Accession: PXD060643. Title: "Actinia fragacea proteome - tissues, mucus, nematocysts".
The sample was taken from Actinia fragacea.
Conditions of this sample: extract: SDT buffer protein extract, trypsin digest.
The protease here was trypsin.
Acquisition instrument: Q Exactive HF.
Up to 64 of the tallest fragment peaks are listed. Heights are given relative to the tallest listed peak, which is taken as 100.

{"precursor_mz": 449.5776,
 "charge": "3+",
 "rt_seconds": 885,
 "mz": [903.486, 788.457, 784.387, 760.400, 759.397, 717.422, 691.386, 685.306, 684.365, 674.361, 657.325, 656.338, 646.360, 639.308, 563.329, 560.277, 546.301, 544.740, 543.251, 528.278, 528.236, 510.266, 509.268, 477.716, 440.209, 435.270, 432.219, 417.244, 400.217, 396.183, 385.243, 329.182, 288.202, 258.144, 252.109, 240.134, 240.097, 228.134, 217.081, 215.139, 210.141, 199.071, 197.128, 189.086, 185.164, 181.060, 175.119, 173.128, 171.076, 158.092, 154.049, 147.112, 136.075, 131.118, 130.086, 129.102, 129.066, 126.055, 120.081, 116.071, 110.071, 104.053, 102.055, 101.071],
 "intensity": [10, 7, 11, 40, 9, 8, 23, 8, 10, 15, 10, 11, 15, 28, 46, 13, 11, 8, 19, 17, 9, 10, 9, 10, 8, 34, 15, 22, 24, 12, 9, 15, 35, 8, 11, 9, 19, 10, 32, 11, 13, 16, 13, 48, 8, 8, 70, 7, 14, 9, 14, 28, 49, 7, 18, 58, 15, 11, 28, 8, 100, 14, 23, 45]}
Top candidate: KEAAQQQQFIR, high, 99%
Modified residues: none | Calculated mass: 1345.7102 Da | Precursor error: +0.5 ppm | Share of listed intensity explained: 38% | Bond coverage: 9 of 10 | From protein: Spectrin alpha chain, non-erythrocytic 1-like (LOC116308157, A0A6P8J9G7) | Location: 678-688 | Observed mass: 1345.711 Da | Peptide ends: one end was not made by the enzyme | Order taken from the database: K1-E2
Matched peaks: 175.119 is y1, 288.202 is y2, 435.270 is y3, 563.329 is y4, 691.386 is y5, 258.144 is b2, 329.182 is b3, 400.217 is b4, 528.278 is b5, 656.338 is b6, 784.387 is b7, 158.092 is y1-NH3, 546.301 is y4-NH3, 674.361 is y5-NH3, 240.134 is b2-H2O, 510.266 is b5-H2O, 639.308 is b6-NH3, 101.071 is Imm-Q, 102.055 is Imm-E, 120.081 is Imm-F